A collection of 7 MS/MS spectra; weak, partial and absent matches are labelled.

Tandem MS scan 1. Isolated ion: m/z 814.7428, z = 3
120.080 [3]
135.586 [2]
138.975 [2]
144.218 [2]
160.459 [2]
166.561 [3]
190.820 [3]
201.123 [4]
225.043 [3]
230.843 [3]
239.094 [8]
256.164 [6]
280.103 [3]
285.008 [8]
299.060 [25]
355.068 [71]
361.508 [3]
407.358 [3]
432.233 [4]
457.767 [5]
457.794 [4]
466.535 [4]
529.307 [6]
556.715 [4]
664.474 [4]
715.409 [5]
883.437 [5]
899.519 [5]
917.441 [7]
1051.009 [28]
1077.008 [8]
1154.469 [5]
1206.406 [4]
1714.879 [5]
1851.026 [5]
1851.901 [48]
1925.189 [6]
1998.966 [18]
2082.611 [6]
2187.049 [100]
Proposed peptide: not identified

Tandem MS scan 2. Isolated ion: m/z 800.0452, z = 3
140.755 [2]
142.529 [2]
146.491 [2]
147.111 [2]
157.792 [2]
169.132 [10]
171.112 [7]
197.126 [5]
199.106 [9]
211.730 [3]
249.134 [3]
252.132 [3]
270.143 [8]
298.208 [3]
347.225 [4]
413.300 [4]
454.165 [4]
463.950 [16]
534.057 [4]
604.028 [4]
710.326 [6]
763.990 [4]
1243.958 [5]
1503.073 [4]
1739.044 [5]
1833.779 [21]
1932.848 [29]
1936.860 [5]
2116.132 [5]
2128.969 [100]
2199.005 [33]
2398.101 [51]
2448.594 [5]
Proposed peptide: TPAPVVTEASSEESGNTATAESIK, carrying a sodium ion in place of a proton (+21.982 Da) at an undetermined site
Certainty: 40%
Lower-ranked matches: none close
Ion assignments: 147.11 (y1) | 347.23 (y3) | 1833.78 (y18) | 1932.85 (y19) | 2128.97 (y21) | 710.33 (y21^3+) | 199.11 (b2) | 270.14 (b3) | 252.13 (b3-H2O) | 171.11 (a2) | 2398.10 (prec) | 169.13 (PV-CO internal) | 197.13 (PV internal)

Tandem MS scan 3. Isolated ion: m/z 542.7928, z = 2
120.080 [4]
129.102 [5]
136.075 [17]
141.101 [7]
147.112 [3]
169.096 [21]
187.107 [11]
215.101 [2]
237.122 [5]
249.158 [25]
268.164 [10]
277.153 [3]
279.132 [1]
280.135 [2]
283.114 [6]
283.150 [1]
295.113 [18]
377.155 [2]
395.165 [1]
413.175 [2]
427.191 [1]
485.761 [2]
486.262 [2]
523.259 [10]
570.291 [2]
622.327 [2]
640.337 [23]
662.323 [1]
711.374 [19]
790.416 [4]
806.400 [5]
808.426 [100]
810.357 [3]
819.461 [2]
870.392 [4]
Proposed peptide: YIPAVPH(ox)GSK
Certainty: 30%
Lower-ranked matches: YIPAVP(ox)HGSK, 5%
Positional isomers that this scan does not fully resolve.
Ion assignments (top candidate): 147.11 (y1) | 640.34 (y6) | 711.37 (y7) | 808.43 (y8) | 277.15 (b2) | 129.10 (y1-H2O) | 427.19 (y4-NH3) | 523.26 (y5-H2O) | 622.33 (y6-H2O) | 790.42 (y8-H2O) | 249.16 (a2) | 141.10 (PA-CO internal) | 169.10 (PA internal) | 268.16 (PAV internal) | 395.17 (PH(ox)GS internal) | 136.08 (imm Y)

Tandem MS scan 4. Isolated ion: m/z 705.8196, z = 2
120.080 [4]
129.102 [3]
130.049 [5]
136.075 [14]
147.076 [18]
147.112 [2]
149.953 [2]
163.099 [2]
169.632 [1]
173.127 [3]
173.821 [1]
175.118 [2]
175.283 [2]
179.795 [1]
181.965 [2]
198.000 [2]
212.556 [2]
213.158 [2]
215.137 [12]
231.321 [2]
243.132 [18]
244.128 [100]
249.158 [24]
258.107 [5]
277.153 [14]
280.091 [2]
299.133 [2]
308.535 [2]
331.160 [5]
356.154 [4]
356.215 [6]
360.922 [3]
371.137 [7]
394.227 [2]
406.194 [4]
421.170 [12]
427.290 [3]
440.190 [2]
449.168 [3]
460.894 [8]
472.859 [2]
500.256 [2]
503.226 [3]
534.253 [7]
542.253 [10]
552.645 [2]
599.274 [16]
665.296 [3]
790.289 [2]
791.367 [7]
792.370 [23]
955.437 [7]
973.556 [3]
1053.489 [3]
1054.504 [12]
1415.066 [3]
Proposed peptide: LYEQMFGPNSPQ
Certainty: 99%
Lower-ranked matches: none close
Formula: C63H91N15O20S | Calculated mass: 1409.6286 Da | Error: -2.8 ppm
Ion assignments: 147.08 (y1) | 244.13 (y2) | 331.16 (y3) | 542.25 (y5) | 599.27 (y6) | 277.15 (b2) | 406.19 (b3) | 534.25 (b4) | 665.30 (b5) | 130.05 (y1-NH3) | 249.16 (a2) | 258.11 (EQ internal) | 299.13 (PNS internal) | 356.15 (GPNS internal) | 421.17 (YEQ internal) | 120.08 (imm F) | 136.08 (imm Y)

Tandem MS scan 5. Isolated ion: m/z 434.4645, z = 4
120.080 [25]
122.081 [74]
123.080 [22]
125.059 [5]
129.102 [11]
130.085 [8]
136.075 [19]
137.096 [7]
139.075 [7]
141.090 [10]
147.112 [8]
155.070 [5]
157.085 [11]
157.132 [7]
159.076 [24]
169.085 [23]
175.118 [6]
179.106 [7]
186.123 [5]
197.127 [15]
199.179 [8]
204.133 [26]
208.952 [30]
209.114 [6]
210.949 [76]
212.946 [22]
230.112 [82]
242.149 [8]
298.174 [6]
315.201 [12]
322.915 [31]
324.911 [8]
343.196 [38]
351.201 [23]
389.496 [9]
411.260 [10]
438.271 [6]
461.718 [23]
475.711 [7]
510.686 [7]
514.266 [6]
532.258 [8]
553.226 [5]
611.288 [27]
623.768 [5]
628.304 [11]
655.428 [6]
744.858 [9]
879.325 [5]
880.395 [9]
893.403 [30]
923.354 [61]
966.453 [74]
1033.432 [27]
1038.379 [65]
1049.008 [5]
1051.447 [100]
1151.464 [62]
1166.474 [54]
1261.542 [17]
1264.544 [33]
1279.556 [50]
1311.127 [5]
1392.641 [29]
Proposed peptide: TGALLLDGNTLNYFGK plus a calcium ion in place of two protons (+37.947 Da), site not determined
Certainty: 90%
Lower-ranked matches: none close
Ion assignments: 147.11 (y1) | 204.13 (y2) | 351.20 (y3) | 514.27 (y4) | 628.30 (y5) | 1166.47 (y10) | 1279.56 (y11) | 1392.64 (y12) | 159.08 (b2) | 230.11 (b3) | 343.20 (b4) | 893.40 (b9) | 129.10 (y1-H2O) | 130.09 (y1-NH3) | 186.12 (y2-H2O) | 1261.54 (y11-H2O) | 744.86 (y13-NH3^2+) | 438.27 (b5-H2O) | 315.20 (a4) | 242.15 (GAL internal) | 120.08 (imm F) | 136.08 (imm Y)

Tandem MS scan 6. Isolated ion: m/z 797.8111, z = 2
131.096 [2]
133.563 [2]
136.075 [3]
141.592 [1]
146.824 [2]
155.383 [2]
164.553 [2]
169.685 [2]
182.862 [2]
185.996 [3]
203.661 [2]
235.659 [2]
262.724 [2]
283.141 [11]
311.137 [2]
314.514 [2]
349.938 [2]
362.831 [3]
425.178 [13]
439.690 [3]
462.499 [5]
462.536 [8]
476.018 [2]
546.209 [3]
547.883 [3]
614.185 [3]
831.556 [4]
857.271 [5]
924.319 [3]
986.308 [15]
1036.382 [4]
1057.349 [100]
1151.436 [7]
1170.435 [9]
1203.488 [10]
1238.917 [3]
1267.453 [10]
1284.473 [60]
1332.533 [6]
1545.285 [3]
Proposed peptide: YFNIAENEAEEED plus a sodium ion in place of a proton (+21.982 Da), site not determined
Certainty: 90%
Lower-ranked matches: none close
Ion assignments: 614.19 (y5) | 857.27 (y7) | 986.31 (y8) | 1057.35 (y9) | 1170.44 (y10) | 1284.47 (y11) | 311.14 (b2) | 425.18 (b3) | 1203.49 (b10) | 1332.53 (b11) | 1267.45 (y11-NH3) | 283.14 (a2) | 136.08 (imm Y)

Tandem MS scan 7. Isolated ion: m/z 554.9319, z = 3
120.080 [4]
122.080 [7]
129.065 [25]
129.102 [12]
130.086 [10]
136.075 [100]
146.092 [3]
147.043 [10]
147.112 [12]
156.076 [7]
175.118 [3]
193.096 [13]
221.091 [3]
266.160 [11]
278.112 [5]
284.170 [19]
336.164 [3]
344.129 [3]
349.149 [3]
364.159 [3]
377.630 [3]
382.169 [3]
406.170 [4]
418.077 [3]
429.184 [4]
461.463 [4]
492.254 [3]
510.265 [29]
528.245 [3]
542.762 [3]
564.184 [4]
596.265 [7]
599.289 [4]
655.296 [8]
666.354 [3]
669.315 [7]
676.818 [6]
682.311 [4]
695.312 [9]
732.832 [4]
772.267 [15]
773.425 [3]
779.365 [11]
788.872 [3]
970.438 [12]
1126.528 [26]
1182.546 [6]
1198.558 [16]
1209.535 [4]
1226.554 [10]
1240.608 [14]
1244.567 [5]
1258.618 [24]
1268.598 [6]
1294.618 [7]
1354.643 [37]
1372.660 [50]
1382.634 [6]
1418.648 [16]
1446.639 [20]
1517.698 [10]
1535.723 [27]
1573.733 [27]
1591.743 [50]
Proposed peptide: no peptide assigned

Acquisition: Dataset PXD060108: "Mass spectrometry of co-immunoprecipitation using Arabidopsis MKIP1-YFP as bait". Species of origin: Arabidopsis thaliana. The peptides come from proteins digested with trypsin. Spectrometer: Q Exactive. The peak lists were processed by MaxQuant, which moves fragments of known charge to their 1+ m/z.